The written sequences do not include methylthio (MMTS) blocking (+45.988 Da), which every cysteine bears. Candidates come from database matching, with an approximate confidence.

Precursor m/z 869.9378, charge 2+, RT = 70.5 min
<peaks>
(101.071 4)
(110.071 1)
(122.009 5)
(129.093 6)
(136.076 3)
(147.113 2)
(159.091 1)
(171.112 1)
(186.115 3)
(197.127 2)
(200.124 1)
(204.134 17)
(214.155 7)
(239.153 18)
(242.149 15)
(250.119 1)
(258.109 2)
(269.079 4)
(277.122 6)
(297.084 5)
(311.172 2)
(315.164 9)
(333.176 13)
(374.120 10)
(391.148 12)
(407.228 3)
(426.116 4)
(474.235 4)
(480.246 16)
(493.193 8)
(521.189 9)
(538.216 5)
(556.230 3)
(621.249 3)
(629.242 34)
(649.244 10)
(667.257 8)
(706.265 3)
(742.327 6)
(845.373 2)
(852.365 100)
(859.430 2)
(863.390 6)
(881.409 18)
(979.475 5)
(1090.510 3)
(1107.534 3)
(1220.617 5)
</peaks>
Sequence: LGANYLQIPVNCPYK
Assignment confidence: 0.90
Formula: C79H123N19O21S2; Share of listed intensity explained: 14%; Backbone bonds with an ion: 8 of 14; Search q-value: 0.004; Neutral mass: 1737.861 Da; Order taken from the database: L1-G2, N4-Y5, I8-N11, P13-Y14
Peak labels: 147.113 -> y1, 407.228 -> y3, 556.230 -> y4, 979.475 -> y8, 1107.534 -> y9, 1220.617 -> y10, 171.112 -> b2, 242.149 -> b3, 538.216 -> y4-H2O, 1090.510 -> y9-NH3, 214.155 -> a3, 101.071 -> imm(Q), 136.076 -> imm(Y)

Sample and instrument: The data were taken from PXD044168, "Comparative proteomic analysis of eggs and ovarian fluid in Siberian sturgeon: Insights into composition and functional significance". The sample under study is from Acipenser baerii. The peptides result from digestion with trypsin. Instrument of acquisition: Orbitrap Exploris 480.